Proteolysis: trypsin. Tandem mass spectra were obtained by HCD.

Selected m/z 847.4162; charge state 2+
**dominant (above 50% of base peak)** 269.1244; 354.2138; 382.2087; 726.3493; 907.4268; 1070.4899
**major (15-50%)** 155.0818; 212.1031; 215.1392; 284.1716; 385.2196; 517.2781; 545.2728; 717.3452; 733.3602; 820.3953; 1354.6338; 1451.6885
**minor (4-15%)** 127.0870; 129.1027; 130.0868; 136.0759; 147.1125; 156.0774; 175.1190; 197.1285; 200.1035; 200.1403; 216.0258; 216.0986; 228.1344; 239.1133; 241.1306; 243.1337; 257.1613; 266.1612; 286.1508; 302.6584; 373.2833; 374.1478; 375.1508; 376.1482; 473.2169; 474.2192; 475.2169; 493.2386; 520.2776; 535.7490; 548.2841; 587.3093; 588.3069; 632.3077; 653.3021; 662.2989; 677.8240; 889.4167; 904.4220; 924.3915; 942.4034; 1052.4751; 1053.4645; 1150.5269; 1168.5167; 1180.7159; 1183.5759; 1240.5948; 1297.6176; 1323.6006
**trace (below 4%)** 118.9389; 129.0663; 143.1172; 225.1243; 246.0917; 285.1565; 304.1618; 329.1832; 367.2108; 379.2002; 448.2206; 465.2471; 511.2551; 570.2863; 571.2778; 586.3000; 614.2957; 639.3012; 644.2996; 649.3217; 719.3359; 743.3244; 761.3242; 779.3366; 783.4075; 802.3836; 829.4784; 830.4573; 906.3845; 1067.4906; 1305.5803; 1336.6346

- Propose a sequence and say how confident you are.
  ELPGGGIYSSGQYTHK
Assignment confidence: 99%

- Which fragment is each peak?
  147.11 [y1]; 284.17 [y2]; 385.22 [y3]; 548.28 [y4]; 733.36 [y6]; 820.40 [y7]; 907.43 [y8]; 1070.49 [y9]; 535.75 [y9++]; 1183.58 [y10]; 1240.59 [y11]; 1297.62 [y12]; 1354.63 [y13]; 677.82 [y13++]; 1451.69 [y14]; 726.35 [y14++]; 243.13 [b2]; 511.26 [b6]; 129.10 [y1-H2O]; 130.09 [y1-NH3]; 266.16 [y2-H2O]; 367.21 [y3-H2O]; 802.38 [y7-H2O]; 889.42 [y8-H2O]; 1052.48 [y9-H2O]; 1053.46 [y9-NH3]; 1336.63 [y13-H2O]; 717.35 [y14-H2O++]; 225.12 [b2-H2O]; 379.20 [b4-H2O]; 493.24 [b6-H2O]; 215.14 [a2]; 127.09 [internal PG-CO]; 155.08 [internal PG]; 212.10 [internal PGG]; 228.13 [internal GGI]; 239.11 [internal TH]; 269.12 [internal PGGG]; 285.16 [internal GGGI]; 382.21 [internal PGGGI]; 545.27 [internal PGGGIY]; 136.08 [imm. Y]

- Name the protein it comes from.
  Expressed protein (EmuJ_000301100, A0A068XXF5), residues 47 to 62.

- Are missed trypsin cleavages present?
  None present.

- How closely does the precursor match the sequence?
  Calculated m/z: 847.4127; error: +4.2 ppm.

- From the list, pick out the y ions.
  y1, y2, y3, y4, y6, y7, y8, y9, y10, y11, y12, y13 and y14.